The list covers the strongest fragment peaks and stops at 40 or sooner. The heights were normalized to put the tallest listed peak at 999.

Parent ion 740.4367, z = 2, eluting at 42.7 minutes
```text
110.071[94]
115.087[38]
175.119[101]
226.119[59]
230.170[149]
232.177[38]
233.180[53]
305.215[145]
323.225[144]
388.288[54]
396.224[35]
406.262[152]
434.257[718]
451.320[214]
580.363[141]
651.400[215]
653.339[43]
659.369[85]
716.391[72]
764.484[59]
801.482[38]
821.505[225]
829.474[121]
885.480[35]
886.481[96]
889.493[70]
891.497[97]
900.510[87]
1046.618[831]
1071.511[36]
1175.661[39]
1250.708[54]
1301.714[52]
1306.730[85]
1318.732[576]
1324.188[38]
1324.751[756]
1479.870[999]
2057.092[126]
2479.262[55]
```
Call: [TMTpro]-EPQGLAEK[TMTpro]
Confidence in the match: 0.99
Runners-up: n/a
PTMs: a TMTpro tag on the N-terminus and a TMTpro tag on K8
Calculated mass: 1478.8590 Da
Error: -0.1 ppm
Explained intensity: 60%
Neutral mass: 1478.859 Da
Order not shown by the fragments: P2-Q3
Fragment assignments: 226.119 (int PQ) | 305.215 (tag ion) | 396.224 (int PQGL) | 406.262 (a1) | 434.257 (b1) | 451.320 (y1) | 580.363 (y2) | 651.400 (y3) | 659.369 (b3) | 716.391 (b4) | 764.484 (y4) | 801.482 (a5) | 821.505 (y5) | 829.474 (b5) | 900.510 (b6) | 1046.618 (y7) | 1479.870 (precursor)

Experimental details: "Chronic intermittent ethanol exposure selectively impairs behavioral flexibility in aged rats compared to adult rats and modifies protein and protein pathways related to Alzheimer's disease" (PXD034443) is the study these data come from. The biological material was derived from Rattus norvegicus. Sample conditions: material: hippocampus; time: young adult (8 weeks old at start); tmt mix: ethanol gavage and water gavage rats; fraction: 19. The protease here was trypsin. Instrument used: Q Exactive HF.